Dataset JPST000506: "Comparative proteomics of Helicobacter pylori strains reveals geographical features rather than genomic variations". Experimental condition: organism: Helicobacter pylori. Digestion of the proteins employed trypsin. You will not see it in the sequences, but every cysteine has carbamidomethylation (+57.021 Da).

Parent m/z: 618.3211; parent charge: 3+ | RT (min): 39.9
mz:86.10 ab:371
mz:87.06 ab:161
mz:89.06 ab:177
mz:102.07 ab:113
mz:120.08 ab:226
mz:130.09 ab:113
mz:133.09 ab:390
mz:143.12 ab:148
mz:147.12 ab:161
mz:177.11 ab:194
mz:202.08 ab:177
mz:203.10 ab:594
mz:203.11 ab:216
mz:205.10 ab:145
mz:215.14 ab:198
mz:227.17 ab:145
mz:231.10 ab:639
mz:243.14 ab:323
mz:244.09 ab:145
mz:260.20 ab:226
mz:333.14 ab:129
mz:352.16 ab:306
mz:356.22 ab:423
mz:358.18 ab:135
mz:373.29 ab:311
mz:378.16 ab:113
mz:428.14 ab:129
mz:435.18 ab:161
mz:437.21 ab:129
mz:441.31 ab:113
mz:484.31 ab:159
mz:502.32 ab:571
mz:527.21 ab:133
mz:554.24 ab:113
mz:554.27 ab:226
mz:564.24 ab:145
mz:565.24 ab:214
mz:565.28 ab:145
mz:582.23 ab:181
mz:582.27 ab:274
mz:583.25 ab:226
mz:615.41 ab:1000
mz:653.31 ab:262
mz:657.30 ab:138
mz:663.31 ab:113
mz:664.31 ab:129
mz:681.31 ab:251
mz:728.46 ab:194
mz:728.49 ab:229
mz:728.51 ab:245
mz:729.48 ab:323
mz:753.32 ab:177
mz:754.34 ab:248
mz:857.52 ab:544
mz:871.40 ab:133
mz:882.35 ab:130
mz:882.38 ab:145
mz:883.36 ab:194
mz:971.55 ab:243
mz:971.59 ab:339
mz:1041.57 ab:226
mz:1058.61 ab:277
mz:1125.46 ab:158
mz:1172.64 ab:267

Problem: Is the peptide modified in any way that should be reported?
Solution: No, none.

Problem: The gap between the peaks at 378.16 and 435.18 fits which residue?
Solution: They sit 57.02 apart, and that matches glycine (G) (residue mass 57.02).

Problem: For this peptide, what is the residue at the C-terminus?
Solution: Residue: lysine (K).

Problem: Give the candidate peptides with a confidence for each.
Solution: TEFGFVNSNELLEILK [very high, 99%]

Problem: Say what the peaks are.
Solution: y(1) +K 147.12, y(2) +L 260.20, y(3) +I 373.29, y(4) +E 502.32, y(5) +L 615.41, y(6) +L 728.49, y(7) +E 857.52, y(8) +N 971.59, y(9) +S 1058.61, y(10) +N 1172.64, b(2) +TE 231.10, b(3) +F 378.16, b(4) +G 435.18, b(6) +FV 681.31, b(10) 1125.46, y(4)-H2O 484.31, y(9)-NH3 1041.57, b(5)-H2O 564.24, b(6)-H2O 663.31, a(2) 203.10, int NS 202.08, int FG 205.10, int NE 244.09, int FGF 352.16, int ELL 356.22, Imm-L/I 86.10, Imm-F 120.08

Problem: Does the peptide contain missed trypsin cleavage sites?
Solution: Missed cleavages: none.

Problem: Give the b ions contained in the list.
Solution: b2, b3, b4, b6 and b10.